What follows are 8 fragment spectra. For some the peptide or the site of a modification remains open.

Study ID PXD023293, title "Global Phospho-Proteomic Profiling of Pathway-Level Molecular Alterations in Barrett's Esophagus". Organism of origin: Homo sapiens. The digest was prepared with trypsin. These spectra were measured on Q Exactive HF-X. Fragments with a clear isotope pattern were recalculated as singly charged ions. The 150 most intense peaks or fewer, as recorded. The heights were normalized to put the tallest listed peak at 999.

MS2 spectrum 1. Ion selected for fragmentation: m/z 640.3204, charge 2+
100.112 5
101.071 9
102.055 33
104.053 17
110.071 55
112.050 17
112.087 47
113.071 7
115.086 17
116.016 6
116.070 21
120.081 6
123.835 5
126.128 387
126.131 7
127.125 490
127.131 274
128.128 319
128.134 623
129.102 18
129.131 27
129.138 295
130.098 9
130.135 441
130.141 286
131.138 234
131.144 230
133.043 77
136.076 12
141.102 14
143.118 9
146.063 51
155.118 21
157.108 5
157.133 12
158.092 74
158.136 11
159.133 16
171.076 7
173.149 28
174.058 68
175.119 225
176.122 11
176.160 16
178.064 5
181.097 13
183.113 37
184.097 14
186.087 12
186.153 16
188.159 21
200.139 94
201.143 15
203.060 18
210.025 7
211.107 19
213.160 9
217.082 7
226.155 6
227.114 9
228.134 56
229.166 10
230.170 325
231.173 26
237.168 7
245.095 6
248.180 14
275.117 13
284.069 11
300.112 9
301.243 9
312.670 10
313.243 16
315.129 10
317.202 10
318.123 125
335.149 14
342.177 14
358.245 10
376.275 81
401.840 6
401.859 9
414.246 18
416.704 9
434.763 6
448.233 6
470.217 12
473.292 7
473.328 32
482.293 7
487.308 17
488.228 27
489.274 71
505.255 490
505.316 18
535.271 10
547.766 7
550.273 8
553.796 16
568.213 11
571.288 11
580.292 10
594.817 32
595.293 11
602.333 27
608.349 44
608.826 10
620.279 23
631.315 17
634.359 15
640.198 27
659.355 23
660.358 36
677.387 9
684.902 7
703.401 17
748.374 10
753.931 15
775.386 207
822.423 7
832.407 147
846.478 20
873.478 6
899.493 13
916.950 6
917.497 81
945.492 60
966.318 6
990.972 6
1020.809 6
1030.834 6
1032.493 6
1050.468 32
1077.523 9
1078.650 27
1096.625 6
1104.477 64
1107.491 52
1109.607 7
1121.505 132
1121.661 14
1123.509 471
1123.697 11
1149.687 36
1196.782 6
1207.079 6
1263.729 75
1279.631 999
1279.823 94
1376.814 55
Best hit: (ac)-MEK(tmt)DGLC(cam)R [secure, 99%]
Cleavages seen: 7 of 7; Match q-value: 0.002; Organism: Homo sapiens
Assigned peaks:
- 1279.631: p
- 128.134: reporter ion
- 127.125: reporter ion
- 505.255: y_4
- 130.135: reporter ion
- 126.128: reporter ion
- 230.170: whole tag
- 128.128: reporter ion
- 129.138: reporter ion
- 130.141: reporter ion
- 127.131: reporter ion
- 131.138: reporter ion
- 131.144: reporter ion
- 175.119: y_1
- 775.386: b_4
- 832.407: b_5
- 318.123: y_2-NH3
- 917.497: a_6
- 133.043: immonium C(cam)
- 158.092: y_1-NH3
- 489.274: y_6^2
- 174.058: b_1
- 945.492: b_6
- 146.063: a_1
- 112.087: immonium R-NH3
- 660.358: b_3
- 102.055: immonium E
- 488.228: y_4-NH3
- 602.333: int(EK(tmt)D)
- 129.131: reporter ion
- 231.173: whole tag M+1
- 659.355: int(EK(tmt)DG)
- 620.279: y_5
- 104.053: immonium M
- 631.315: p-H2O^2
- 553.796: y_7^2
- 335.149: y_2
- 176.122: y_1 M+1
- 416.704: b_5^2
- 126.131: reporter ion
- 448.233: y_3
- 157.108: y_1-H2O

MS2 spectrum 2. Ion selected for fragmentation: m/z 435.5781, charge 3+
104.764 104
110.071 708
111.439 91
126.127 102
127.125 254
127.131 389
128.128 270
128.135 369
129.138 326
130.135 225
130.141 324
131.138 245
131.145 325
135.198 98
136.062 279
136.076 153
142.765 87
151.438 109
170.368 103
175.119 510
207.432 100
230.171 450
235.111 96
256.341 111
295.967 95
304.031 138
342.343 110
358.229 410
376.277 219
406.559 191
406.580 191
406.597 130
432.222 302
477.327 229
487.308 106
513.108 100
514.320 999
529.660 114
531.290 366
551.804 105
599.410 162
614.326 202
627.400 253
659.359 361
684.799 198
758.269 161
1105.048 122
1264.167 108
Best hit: (tmt)-QVGLM(ox)VQER [secure, 99%]
Cleavages seen: 6 of 8; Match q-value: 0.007; Organism: Homo sapiens
Assigned peaks:
- 514.320: b_3
- 175.119: y_1
- 230.171: whole tag
- 358.229: b_1
- 127.131: reporter ion
- 128.135: reporter ion
- 531.290: y_4
- 129.138: reporter ion
- 131.145: reporter ion
- 130.141: reporter ion
- 432.222: y_3
- 128.128: reporter ion
- 127.125: reporter ion
- 627.400: b_4
- 131.138: reporter ion
- 130.135: reporter ion
- 614.326: y_5-CH4SO
- 599.410: a_4
- 126.127: reporter ion

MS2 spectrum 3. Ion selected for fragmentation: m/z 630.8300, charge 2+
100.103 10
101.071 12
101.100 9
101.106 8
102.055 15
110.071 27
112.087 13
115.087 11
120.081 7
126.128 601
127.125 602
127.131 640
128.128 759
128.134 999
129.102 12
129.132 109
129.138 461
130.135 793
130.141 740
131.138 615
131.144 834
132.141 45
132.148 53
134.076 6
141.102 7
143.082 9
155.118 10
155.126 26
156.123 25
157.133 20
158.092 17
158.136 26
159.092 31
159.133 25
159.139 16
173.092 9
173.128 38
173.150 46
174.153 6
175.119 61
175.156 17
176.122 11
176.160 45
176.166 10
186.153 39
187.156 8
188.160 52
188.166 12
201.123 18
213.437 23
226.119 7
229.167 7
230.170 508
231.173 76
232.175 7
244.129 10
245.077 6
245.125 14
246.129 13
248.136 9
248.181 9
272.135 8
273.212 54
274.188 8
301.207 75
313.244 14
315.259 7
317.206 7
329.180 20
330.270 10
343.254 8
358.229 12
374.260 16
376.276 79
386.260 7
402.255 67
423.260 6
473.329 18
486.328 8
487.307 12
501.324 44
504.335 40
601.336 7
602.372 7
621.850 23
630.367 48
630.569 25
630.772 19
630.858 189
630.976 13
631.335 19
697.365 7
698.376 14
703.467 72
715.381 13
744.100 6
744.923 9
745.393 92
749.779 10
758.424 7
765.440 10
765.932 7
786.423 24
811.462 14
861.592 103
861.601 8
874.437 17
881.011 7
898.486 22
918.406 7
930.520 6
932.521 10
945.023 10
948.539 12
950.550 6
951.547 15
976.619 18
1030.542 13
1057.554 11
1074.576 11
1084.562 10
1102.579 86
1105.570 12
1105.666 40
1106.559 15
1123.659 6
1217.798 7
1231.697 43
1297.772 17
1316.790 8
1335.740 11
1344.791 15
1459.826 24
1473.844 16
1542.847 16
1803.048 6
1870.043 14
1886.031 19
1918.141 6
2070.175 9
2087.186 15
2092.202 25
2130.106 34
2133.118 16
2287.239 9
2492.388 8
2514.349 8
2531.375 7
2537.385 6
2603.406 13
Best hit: (tmt)-LEENAWNR [probable, 90%]
Cleavages seen: 5 of 7; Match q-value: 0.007; Organism: Homo sapiens
Assigned peaks:
- 128.134: reporter ion
- 131.144: reporter ion
- 130.135: reporter ion
- 128.128: reporter ion
- 130.141: reporter ion
- 127.131: reporter ion
- 131.138: reporter ion
- 127.125: reporter ion
- 126.128: reporter ion
- 230.170: whole tag
- 129.138: reporter ion
- 129.132: reporter ion
- 231.173: whole tag M+1
- 175.119: y_1
- 132.148: reporter ion M+1
- 132.141: reporter ion M+1
- 159.092: immonium W
- 786.423: b_5
- 158.092: y_1-NH3
- 102.055: immonium E
- 715.381: b_4
- 112.087: immonium R-NH3
- 176.122: y_1 M+1
- 343.254: b_1
- 272.135: y_2-NH3
- 315.259: a_1
- 232.175: whole tag M+2
- 758.424: a_5
- 697.365: b_4-H2O
- 601.336: b_3
- 918.406: y_7

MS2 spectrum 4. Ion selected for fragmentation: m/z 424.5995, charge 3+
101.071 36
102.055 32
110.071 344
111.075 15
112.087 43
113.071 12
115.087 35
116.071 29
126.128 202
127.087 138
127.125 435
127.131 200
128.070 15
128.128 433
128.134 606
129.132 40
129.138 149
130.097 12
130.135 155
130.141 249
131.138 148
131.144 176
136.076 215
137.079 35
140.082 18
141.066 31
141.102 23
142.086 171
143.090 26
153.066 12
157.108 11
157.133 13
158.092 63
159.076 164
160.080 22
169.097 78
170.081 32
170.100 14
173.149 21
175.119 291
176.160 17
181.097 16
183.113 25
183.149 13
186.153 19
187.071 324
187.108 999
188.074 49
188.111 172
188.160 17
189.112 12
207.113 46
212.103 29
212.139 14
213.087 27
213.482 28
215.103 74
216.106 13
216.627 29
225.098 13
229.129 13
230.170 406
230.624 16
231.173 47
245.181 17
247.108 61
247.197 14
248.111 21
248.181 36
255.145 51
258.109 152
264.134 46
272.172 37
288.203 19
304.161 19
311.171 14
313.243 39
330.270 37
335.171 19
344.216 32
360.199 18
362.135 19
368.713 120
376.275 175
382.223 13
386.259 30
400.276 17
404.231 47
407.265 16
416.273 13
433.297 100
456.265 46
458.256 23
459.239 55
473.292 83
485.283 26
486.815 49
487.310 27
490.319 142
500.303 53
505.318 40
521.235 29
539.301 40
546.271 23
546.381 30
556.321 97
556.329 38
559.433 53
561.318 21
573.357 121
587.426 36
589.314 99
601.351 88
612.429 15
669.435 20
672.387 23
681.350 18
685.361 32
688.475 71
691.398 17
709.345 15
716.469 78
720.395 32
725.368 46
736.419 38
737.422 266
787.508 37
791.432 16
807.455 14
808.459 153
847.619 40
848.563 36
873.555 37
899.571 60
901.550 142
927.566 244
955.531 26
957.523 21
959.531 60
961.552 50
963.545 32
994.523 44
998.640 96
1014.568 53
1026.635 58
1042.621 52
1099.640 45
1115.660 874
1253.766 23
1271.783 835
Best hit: (tmt)-K(tmt)EPNVAR [favoured, 80%] or (tmt)-K(tmt)AENVPR [outside chance, 5%]
Assigned peaks, assuming the first:
- 1271.783: p
- 128.134: reporter ion
- 127.125: reporter ion
- 128.128: reporter ion
- 230.170: whole tag
- 175.119: y_1
- 130.141: reporter ion
- 927.566: b_4
- 126.128: reporter ion
- 127.131: reporter ion
- 131.144: reporter ion
- 130.135: reporter ion
- 129.138: reporter ion
- 131.138: reporter ion
- 556.321: y_5
- 998.640: a_5
- 716.469: b_2
- 688.475: a_2
- 158.092: y_1-NH3
- 899.571: a_4
- 1026.635: b_5
- 559.433: a_1
- 231.173: whole tag M+1
- 112.087: immonium R-NH3
- 129.132: reporter ion
- 587.426: b_1
- 685.361: y_6
- 102.055: immonium E
- 407.265: b_3^2
- 229.129: y_2-NH3
- 157.108: y_1-H2O

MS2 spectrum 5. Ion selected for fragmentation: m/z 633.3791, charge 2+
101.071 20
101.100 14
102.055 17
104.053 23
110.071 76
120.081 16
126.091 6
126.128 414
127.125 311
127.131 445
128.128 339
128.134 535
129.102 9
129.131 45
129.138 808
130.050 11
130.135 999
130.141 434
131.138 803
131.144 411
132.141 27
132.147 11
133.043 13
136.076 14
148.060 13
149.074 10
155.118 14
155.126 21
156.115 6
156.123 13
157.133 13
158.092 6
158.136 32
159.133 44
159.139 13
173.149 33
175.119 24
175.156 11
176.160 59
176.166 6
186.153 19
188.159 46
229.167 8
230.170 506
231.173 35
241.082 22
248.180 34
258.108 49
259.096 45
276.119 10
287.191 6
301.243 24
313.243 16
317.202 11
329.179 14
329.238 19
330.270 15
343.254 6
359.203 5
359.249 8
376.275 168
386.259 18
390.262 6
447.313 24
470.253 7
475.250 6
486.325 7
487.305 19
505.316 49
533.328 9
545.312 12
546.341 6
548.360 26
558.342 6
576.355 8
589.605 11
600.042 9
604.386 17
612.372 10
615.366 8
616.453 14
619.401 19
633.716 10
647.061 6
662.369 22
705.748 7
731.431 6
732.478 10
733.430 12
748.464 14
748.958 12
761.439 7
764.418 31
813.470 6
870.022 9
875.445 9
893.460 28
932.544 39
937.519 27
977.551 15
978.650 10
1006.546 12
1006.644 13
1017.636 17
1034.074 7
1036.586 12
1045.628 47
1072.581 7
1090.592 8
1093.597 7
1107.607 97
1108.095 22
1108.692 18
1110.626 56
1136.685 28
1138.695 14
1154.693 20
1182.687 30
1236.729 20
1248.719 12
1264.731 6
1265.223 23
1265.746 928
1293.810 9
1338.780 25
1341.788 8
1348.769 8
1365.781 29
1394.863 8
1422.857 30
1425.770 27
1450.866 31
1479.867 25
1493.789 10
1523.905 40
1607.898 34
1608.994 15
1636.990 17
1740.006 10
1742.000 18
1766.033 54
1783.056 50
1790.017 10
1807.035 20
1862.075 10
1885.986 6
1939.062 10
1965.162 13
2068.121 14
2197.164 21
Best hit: (tmt)-VGFEVEK(tmt) [probable, 90%]
Cleavages seen: 6 of 6; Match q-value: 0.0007; Organism: Homo sapiens
Assigned peaks:
- 130.135: reporter ion
- 1265.746: p
- 129.138: reporter ion
- 131.138: reporter ion
- 128.134: reporter ion
- 230.170: whole tag
- 127.131: reporter ion
- 130.141: reporter ion
- 126.128: reporter ion
- 131.144: reporter ion
- 128.128: reporter ion
- 127.125: reporter ion
- 376.275: y_1
- 505.316: y_2
- 129.131: reporter ion
- 231.173: whole tag M+1
- 937.519: y_6
- 132.141: reporter ion M+1
- 301.243: a_1
- 662.369: b_4
- 487.305: y_2-H2O
- 329.238: b_1
- 386.259: b_2
- 102.055: immonium E
- 604.386: y_3
- 120.081: immonium F
- 733.430: y_4
- 132.147: reporter ion M+1
- 533.328: b_3
- 359.249: y_1-NH3
- 761.439: b_5

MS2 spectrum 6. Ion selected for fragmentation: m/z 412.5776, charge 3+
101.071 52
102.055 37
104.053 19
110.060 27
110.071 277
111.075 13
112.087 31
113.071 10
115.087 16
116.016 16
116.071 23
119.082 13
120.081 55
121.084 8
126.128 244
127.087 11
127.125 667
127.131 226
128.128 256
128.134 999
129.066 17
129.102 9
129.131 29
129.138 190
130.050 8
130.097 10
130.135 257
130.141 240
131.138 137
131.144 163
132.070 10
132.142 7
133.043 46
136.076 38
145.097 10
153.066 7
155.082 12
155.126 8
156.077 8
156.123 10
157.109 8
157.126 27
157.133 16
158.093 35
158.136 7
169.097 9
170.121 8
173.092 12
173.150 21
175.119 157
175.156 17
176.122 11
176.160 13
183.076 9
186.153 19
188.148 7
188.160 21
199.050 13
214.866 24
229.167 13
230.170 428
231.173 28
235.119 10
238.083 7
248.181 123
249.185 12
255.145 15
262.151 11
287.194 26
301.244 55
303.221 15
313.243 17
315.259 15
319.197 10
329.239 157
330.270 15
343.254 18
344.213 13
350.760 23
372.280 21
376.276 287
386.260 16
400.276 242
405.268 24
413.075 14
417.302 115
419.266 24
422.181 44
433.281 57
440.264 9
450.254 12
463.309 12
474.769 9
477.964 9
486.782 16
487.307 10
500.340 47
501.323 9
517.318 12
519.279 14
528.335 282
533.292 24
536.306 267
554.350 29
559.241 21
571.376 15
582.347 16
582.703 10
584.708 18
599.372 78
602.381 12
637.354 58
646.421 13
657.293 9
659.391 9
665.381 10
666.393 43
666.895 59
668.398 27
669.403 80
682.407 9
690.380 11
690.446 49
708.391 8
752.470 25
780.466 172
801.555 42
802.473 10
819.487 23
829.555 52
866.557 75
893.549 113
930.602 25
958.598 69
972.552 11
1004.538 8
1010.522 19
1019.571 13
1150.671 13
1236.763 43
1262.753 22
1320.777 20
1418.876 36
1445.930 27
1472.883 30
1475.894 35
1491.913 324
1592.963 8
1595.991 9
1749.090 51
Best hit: (tmt)-VAQATC(cam)K(tmt) [secure, 99%]
Cleavages seen: 6 of 6; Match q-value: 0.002; Organism: Homo sapiens
Assigned peaks:
- 128.134: reporter ion
- 127.125: reporter ion
- 230.170: whole tag
- 376.276: y_1
- 528.335: b_3
- 536.306: y_2
- 130.135: reporter ion
- 128.128: reporter ion
- 126.128: reporter ion
- 400.276: b_2
- 130.141: reporter ion
- 127.131: reporter ion
- 129.138: reporter ion
- 131.144: reporter ion
- 329.239: b_1
- 131.138: reporter ion
- 599.372: b_4
- 637.354: y_3
- 301.244: a_1
- 101.071: immonium Q
- 500.340: a_3
- 133.043: immonium C(cam)
- 129.131: reporter ion
- 231.173: whole tag M+1
- 372.280: a_2
- 582.347: b_4-NH3
- 571.376: a_4
- 519.279: y_2-NH3
- 690.380: y_4-H2O
- 682.407: b_5-H2O
- 708.391: y_4
- 132.142: reporter ion M+1

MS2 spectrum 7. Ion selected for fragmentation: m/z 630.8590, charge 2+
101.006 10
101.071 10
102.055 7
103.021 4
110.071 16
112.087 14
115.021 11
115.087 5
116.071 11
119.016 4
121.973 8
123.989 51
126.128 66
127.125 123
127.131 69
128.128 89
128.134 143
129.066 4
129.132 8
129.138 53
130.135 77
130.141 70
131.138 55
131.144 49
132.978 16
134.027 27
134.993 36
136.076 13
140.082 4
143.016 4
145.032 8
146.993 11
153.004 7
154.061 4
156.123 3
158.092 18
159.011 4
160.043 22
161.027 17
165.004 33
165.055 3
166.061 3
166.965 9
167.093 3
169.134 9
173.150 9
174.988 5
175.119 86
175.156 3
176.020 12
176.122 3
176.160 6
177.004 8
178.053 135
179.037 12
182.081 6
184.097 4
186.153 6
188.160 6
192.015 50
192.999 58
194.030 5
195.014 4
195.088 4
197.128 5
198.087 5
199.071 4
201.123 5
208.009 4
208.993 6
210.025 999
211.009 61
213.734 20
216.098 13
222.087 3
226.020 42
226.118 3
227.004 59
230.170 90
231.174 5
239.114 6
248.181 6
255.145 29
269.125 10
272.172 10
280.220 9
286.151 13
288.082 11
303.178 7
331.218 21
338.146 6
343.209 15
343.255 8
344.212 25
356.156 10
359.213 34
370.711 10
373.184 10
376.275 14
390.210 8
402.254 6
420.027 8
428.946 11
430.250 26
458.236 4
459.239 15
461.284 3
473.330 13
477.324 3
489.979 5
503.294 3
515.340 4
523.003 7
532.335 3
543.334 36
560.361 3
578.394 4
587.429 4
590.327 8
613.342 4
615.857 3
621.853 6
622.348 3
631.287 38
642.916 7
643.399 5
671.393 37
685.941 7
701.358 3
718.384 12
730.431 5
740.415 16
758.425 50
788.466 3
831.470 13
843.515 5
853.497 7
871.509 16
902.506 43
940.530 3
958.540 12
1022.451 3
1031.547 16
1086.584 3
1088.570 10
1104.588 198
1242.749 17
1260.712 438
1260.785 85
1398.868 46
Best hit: (tmt)-EALQSLSQR [probable, 90%]
Cleavages seen: 8 of 8; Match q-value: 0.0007; Organism: Homo sapiens
Assigned peaks:
- 1260.712: p
- 128.134: reporter ion
- 127.125: reporter ion
- 230.170: whole tag
- 128.128: reporter ion
- 175.119: y_1
- 130.135: reporter ion
- 130.141: reporter ion
- 127.131: reporter ion
- 126.128: reporter ion
- 131.138: reporter ion
- 129.138: reporter ion
- 758.425: b_5
- 131.144: reporter ion
- 902.506: y_8
- 671.393: b_4
- 543.334: b_3
- 359.213: b_1
- 430.250: b_2
- 331.218: a_1
- 158.092: y_1-NH3
- 740.415: b_5-H2O
- 871.509: b_6
- 112.087: immonium R-NH3
- 831.470: y_7
- 286.151: y_2-NH3
- 958.540: b_7
- 718.384: y_6
- 373.184: y_3-NH3
- 101.071: immonium Q
- 590.327: y_5
- 129.132: reporter ion
- 390.210: y_3
- 853.497: b_6-H2O
- 303.178: y_2
- 102.055: immonium E
- 621.853: p-H2O^2
- 402.254: a_2
- 231.174: whole tag M+1
- 843.515: a_6
- 643.399: a_4
- 730.431: a_5
- 515.340: a_3
- 503.294: y_4
- 940.530: b_7-H2O
- 176.122: y_1 M+1
- 701.358: y_6-NH3

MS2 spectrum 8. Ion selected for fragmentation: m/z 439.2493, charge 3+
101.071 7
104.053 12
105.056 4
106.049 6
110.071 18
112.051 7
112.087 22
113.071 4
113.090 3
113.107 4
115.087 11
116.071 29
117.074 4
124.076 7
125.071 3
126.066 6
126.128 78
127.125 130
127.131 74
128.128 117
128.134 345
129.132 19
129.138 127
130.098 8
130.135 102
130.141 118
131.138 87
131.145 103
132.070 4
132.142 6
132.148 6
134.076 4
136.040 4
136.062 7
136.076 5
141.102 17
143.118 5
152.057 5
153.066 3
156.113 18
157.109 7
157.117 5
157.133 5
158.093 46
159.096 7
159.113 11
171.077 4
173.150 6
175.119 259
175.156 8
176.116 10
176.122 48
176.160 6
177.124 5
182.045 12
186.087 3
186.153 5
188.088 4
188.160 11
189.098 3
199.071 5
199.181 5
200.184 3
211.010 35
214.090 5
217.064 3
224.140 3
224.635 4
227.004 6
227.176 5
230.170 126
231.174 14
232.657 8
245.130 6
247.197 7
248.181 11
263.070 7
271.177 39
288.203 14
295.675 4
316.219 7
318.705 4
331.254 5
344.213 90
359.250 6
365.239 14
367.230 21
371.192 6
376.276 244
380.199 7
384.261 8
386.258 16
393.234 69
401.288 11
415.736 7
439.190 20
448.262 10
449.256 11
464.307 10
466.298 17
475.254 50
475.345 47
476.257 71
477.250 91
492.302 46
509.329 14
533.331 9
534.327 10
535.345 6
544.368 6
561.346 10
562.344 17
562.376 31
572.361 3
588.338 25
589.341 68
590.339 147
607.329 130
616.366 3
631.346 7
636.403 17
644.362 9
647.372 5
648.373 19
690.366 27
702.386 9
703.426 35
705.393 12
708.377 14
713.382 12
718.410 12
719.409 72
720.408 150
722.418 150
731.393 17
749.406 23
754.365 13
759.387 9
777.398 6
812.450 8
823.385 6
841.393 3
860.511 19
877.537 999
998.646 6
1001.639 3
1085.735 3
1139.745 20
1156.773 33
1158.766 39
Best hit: (tmt)-YVDM(ox)SVK(tmt) [secure, 99%]
Cleavages seen: 6 of 6; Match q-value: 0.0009; Organism: Homo sapiens
Assigned peaks:
- 128.134: reporter ion
- 376.276: y_1
- 127.125: reporter ion
- 607.329: b_3
- 129.138: reporter ion
- 230.170: whole tag
- 130.141: reporter ion
- 128.128: reporter ion
- 131.145: reporter ion
- 130.135: reporter ion
- 131.138: reporter ion
- 126.128: reporter ion
- 127.131: reporter ion
- 393.234: b_1
- 475.345: y_2
- 492.302: b_2
- 562.376: y_3
- 690.366: b_4-CH4SO
- 129.132: reporter ion
- 365.239: a_1
- 231.174: whole tag M+1
- 754.365: b_4
- 104.053: immonium M
- 464.307: a_2
- 777.398: b_5-CH4SO
- 132.142: reporter ion M+1
- 823.385: b_5-H2O
- 359.250: y_1-NH3
- 544.368: y_3-H2O
- 132.148: reporter ion M+1
- 136.076: immonium Y
- 841.393: b_5